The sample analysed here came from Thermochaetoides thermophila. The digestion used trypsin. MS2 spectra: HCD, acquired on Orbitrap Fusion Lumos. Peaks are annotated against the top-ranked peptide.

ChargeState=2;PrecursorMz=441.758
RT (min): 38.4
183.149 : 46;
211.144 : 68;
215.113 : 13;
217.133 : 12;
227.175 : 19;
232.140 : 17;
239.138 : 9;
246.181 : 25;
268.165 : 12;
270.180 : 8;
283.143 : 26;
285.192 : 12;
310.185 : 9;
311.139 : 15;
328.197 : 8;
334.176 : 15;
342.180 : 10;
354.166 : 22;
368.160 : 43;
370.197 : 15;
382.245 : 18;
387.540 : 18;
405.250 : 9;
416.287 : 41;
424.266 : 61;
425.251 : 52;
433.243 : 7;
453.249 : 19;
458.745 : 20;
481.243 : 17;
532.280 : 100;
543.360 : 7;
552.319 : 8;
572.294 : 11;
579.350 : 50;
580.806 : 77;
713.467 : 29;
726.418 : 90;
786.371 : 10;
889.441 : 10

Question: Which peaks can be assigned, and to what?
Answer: 246.181 = y2 +VK; 416.287 = y4 +GL; 579.350 = y5 +Y; 726.418 = y6 +F; 433.243 = precursor-NH3^2+; 270.180 = internal GLV; 334.176 = internal YGL; 368.160 = internal FYG; 481.243 = internal FYGL

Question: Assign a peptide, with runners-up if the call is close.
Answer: {"GVFYGLVK": "99%"}

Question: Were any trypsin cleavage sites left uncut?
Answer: Count: 0.